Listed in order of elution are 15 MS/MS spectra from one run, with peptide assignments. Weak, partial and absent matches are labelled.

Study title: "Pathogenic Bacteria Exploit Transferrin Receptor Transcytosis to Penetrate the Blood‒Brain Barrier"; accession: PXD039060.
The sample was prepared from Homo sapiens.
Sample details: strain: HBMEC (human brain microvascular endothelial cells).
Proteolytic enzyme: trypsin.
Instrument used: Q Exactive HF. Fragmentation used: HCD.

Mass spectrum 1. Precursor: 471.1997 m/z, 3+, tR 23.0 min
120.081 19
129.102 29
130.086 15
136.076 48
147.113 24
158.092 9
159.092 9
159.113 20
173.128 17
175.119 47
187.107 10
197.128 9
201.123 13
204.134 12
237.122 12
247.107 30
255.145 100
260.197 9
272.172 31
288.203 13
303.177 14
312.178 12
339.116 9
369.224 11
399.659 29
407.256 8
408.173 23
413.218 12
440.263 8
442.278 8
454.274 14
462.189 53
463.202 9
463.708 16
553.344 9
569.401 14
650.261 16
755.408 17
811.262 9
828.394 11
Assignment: YTISQEAYDQR, carrying a calcium ion in place of two protons (+37.947 Da) at an undetermined site
Reliability: 0.35
Ions assigned:
136.076	immonium Y
158.092	y1-NH3
175.119	y1
237.122	a2
247.107	b2-H2O
303.177	y2

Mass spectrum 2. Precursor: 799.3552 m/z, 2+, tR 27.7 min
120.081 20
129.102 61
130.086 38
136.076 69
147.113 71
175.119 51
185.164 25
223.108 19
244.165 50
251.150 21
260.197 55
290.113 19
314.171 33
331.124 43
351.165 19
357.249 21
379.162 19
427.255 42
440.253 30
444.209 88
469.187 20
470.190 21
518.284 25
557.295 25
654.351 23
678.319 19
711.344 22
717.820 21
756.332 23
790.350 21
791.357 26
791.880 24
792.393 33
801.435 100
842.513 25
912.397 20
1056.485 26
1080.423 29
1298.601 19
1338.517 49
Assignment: YSGAYGASVSDEELK + a sodium ion in place of a proton (+21.982 Da) (site open)
Reliability: 0.40
Ions assigned:
129.102	y1-H2O
130.086	y1-NH3
136.076	immonium Y
147.113	y1
223.108	a2
260.197	y2
290.113	b3-H2O
351.165	a4
379.162	b4
518.284	y4
717.820	y14++
790.350	parent-H2O++
1056.485	y10
1080.423	b11
1338.517	b13

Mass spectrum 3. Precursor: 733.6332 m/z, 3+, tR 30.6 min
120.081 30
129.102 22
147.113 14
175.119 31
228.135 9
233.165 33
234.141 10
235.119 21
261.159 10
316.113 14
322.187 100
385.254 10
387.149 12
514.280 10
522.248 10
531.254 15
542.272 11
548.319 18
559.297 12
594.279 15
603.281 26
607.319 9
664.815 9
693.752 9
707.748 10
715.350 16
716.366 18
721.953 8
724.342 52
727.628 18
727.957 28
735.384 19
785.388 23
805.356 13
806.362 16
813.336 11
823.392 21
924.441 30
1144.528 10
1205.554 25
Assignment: SGNWESSEGWGAQPEGAGAQR with a calcium ion in place of two protons (+37.947 Da) (unlocalised)
Reliability: 0.40
Ions assigned:
175.119	y1
542.272	y6-NH3
559.297	y6
727.628	parent-H2O+++
727.957	parent-NH3+++
785.388	y8
813.336	y16++

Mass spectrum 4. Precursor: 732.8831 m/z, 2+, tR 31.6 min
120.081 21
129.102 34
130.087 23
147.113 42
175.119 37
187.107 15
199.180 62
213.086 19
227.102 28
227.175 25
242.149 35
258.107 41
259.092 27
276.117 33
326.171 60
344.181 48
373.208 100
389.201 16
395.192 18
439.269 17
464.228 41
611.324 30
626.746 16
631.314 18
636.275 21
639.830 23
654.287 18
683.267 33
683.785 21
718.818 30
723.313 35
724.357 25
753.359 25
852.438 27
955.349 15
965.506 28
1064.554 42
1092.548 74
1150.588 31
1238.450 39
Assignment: VSQGQLVVMQPEK + a sodium ion in place of a proton (+21.982 Da) (site open)
Reliability: 0.90
Source protein: Protein disulfide-isomerase A4 (PDIA4, P13667)
Location: 350-362
Species: Homo sapiens
Ions assigned:
129.102	y1-H2O
130.087	y1-NH3
147.113	y1
187.107	b2
395.192	y3
631.314	y11-NH3++
636.275	y5-H2O
639.830	y11++
654.287	y5
724.357	parent-NH3++
753.359	y6
852.438	y7
965.506	y8
1150.588	y10

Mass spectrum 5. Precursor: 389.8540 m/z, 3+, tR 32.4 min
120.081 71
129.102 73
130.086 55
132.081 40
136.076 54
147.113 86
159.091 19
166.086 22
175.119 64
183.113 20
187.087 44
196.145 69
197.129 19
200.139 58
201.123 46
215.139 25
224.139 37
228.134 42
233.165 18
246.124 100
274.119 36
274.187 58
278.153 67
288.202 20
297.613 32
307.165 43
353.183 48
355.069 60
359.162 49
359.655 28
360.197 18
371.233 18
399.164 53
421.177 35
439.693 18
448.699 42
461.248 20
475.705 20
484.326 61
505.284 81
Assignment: NLVDNITGQR with a calcium ion in place of two protons (+37.947 Da); the site is not settled
Reliability: 0.40
Ions assigned:
175.119	y1
200.139	a2
228.134	b2
360.197	y3
421.177	y7++
461.248	y4

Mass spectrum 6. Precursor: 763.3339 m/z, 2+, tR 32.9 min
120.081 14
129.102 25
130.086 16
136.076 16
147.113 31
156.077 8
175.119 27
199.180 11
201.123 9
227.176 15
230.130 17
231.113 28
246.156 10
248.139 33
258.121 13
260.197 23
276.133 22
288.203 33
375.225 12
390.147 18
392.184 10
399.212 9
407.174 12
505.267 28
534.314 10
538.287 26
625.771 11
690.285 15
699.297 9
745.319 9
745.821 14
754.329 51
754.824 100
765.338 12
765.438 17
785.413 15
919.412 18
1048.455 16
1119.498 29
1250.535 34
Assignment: QFMAETQFTSGEK, carrying a sodium ion in place of a proton (+21.982 Da) at an undetermined site
Reliability: 0.90
Source protein: Caprin-1 (CAPRIN1, Q14444)
Location: 298-310
Species: Homo sapiens
Ions assigned:
120.081	immonium F
129.102	y1-H2O
130.086	y1-NH3
147.113	y1
248.139	a2
258.121	b2-H2O
276.133	b2
390.147	b3-NH3
407.174	b3
625.771	y11++
690.285	b6-H2O
699.297	y12++
754.329	parent-H2O++
754.824	parent-NH3++
919.412	y8
1048.455	y9
1119.498	y10
1250.535	y11

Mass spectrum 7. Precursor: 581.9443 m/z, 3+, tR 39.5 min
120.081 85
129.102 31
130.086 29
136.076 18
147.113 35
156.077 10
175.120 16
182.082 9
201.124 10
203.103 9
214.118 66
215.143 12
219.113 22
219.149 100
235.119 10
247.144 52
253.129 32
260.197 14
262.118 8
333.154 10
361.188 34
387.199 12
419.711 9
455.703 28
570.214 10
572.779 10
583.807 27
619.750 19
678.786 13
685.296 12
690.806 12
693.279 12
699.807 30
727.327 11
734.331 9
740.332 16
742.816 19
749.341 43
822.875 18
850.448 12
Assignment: VFVGGLSPDTSEEQIK with a calcium ion in place of two protons (+37.947 Da) (unlocalised)
Reliability: 0.40
Ions assigned:
120.081	immonium F
129.102	y1-H2O
130.086	y1-NH3
147.113	y1
201.124	int(LS)
214.118	int(VGG)
219.149	a2
247.144	b2
260.197	y2
361.188	int(FVGG)
690.806	y13-H2O++
699.807	y13++
740.332	y14-H2O++
749.341	y14++
822.875	y15++

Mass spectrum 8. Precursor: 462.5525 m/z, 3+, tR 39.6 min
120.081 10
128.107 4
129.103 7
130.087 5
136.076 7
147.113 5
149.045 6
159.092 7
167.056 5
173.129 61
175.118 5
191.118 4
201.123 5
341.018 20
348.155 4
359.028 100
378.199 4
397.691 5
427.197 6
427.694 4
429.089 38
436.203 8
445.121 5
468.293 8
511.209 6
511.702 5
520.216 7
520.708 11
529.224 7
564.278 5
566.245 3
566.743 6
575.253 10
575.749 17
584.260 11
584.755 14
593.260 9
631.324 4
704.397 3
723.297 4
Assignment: SIQADGLVWGSSK plus a calcium ion in place of two protons (+37.947 Da), site not determined
Reliability: 0.40
Ions assigned:
129.103	y1-H2O
130.087	y1-NH3
147.113	y1
159.092	immonium W
173.129	a2
201.123	b2
378.199	y4
564.278	y5
584.260	y11-H2O++
584.755	y11-NH3++
593.260	y11++
723.297	b7

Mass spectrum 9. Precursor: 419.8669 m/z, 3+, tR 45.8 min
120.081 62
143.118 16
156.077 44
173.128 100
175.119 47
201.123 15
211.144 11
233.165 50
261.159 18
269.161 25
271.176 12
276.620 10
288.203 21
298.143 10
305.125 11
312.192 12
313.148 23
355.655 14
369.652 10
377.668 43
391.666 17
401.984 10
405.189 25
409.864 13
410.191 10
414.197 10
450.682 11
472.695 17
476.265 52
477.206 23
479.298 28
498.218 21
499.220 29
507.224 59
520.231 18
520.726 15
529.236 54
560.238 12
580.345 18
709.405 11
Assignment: SILAETEGMLR, carrying a calcium ion in place of two protons (+37.947 Da) at an undetermined site
Reliability: 0.90
Source protein: Ribosome-binding protein 1 (RRBP1, Q9P2E9)
Location: 1133-1143
Species: Homo sapiens
Ions assigned:
173.128	a2
175.119	y1
201.123	b2
271.176	y2-NH3
288.203	y2
472.695	y8++
476.265	y4
520.231	y9-H2O++
520.726	y9-NH3++
529.236	y9++

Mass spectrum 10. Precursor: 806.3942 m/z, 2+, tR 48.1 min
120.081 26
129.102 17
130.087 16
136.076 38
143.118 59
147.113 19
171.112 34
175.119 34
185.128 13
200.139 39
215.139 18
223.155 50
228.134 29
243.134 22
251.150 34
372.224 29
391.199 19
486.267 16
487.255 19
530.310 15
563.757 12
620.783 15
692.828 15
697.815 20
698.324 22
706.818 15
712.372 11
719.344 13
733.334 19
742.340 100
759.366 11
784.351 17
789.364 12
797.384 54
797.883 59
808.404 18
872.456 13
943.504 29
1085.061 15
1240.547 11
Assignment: NIYVLQELDNPGAK plus a calcium ion in place of two protons (+37.947 Da), site not determined
Reliability: 0.40
Ions assigned:
129.102	y1-H2O
130.087	y1-NH3
136.076	immonium Y
147.113	y1
200.139	a2
228.134	b2
372.224	y4
391.199	b3
486.267	y5
692.828	y12++
797.384	parent-H2O++
797.883	parent-NH3++
1240.547	b10

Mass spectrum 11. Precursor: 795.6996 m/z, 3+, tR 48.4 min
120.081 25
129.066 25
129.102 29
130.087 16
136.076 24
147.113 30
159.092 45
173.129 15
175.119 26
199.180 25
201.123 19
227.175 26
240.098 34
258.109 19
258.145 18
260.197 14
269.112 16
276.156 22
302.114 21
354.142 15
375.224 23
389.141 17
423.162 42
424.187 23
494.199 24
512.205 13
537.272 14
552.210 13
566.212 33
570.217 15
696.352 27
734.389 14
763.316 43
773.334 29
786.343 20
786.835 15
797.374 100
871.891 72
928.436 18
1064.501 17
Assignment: EQNSALPTSSQDEELMEVVEK with a sodium ion in place of a proton (+21.982 Da) (unlocalised)
Reliability: 0.40
Ions assigned:
129.102	y1-H2O
130.087	y1-NH3
147.113	y1
240.098	b2-H2O
258.109	b2
258.145	y2-H2O
276.156	y2
354.142	b3-H2O
375.224	y3
512.205	b5-H2O
871.891	y15++
928.436	b9
1064.501	y19++

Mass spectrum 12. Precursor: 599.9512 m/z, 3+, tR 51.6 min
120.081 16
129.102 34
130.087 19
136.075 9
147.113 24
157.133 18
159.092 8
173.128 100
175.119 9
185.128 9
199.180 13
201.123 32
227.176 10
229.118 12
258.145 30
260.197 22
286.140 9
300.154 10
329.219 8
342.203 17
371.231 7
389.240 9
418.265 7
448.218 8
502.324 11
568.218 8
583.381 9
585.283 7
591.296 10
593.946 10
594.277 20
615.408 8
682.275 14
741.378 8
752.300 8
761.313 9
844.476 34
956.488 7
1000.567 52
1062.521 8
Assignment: QGFDLNVPGGEIDASLK, carrying a calcium ion in place of two protons (+37.947 Da) at an undetermined site
Reliability: 0.40
Ions assigned:
120.081	immonium F
129.102	y1-H2O
130.087	y1-NH3
147.113	y1
201.123	y4-NH3++
258.145	y5-H2O++
260.197	y2
300.154	int(IDA)
329.219	y3-H2O
418.265	y4
593.946	parent-H2O+++
594.277	parent-NH3+++

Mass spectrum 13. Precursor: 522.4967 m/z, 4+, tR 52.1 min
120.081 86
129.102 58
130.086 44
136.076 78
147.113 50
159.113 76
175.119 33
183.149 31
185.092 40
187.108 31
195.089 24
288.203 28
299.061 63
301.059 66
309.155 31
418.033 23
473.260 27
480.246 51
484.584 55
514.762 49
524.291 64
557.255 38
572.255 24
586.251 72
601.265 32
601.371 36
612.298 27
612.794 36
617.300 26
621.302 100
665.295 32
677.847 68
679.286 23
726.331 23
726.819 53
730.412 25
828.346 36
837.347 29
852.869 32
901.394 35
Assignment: VSVPSNLSYGEWLHGFEK and a calcium ion in place of two protons (+37.947 Da), position not fixed by the fragments
Reliability: 0.40
Ions assigned:
120.081	immonium F
129.102	y1-H2O
130.086	y1-NH3
136.076	immonium Y
147.113	y1
159.113	a2
187.108	b2
309.155	y5++
480.246	y4
601.265	y15+++
617.300	y5
852.869	y14++
901.394	y15++

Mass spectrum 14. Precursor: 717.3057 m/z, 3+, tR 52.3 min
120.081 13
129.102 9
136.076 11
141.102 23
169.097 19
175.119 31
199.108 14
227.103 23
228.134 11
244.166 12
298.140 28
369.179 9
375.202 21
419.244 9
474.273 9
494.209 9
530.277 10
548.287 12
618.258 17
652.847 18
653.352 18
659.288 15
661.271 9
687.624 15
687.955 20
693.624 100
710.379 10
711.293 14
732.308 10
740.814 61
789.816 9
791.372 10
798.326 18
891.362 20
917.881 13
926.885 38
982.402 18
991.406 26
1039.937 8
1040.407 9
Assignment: no confident match

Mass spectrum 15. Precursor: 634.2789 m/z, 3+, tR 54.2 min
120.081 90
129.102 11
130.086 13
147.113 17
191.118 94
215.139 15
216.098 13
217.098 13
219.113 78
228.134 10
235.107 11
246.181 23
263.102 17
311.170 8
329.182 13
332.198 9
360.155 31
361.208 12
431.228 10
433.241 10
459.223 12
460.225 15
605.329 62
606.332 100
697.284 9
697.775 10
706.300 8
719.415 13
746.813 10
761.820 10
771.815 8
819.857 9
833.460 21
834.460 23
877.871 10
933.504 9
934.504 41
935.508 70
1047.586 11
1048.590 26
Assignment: FDVQFPENNWINPDK and a calcium ion in place of two protons (+37.947 Da), position not fixed by the fragments
Reliability: 0.30
Ions assigned:
120.081	immonium F
129.102	y1-H2O
130.086	y1-NH3
147.113	y1
235.107	a2
263.102	b2
697.284	y11-H2O++
697.775	y11-NH3++
706.300	y11++
761.820	y12-NH3++
819.857	y13++